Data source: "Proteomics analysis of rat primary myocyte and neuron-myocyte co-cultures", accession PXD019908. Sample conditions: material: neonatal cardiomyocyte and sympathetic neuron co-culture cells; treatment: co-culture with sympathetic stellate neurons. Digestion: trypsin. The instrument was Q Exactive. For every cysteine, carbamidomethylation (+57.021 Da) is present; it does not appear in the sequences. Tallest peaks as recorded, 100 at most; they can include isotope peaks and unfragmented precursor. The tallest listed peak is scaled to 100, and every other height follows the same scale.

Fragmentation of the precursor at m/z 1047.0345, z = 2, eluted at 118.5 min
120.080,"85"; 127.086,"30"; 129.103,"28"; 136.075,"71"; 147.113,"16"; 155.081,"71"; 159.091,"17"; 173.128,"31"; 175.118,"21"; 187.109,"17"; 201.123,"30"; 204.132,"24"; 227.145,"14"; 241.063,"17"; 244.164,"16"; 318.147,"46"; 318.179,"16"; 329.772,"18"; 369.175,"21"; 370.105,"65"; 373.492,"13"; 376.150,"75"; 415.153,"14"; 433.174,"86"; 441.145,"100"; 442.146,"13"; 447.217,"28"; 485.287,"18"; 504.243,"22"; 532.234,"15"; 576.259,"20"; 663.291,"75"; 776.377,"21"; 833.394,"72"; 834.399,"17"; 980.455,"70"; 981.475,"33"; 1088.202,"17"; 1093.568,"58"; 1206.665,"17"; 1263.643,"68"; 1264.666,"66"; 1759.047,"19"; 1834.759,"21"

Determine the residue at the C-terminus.
K (lysine).

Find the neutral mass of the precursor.
2092.054 Da, obtained as 2 × (m/z − 1.00728).

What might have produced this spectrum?
GPYDVANLGLLFGLSENEGK, almost certain

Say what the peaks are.
147.113 [y1]; 204.132 [y2]; 447.217 [y4]; 576.259 [y5]; 663.291 [y6]; 776.377 [y7]; 833.394 [y8]; 980.455 [y9]; 1093.568 [y10]; 1263.643 [y12]; 155.081 [b2]; 318.147 [b3]; 433.174 [b4]; 532.234 [b5]; 129.103 [y1-H2O]; 187.109 [y2-NH3]; 415.153 [b4-H2O]; 127.086 [a2]; 504.243 [a5]; 173.128 [int. LS-CO]; 201.123 [int. LS]; 318.179 [int. LFG]; 376.150 [int. PYD]; 120.080 [imm F]; 136.075 [imm Y]; 834.399 [y8 isotope]

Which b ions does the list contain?
b2, b3, b4 and b5.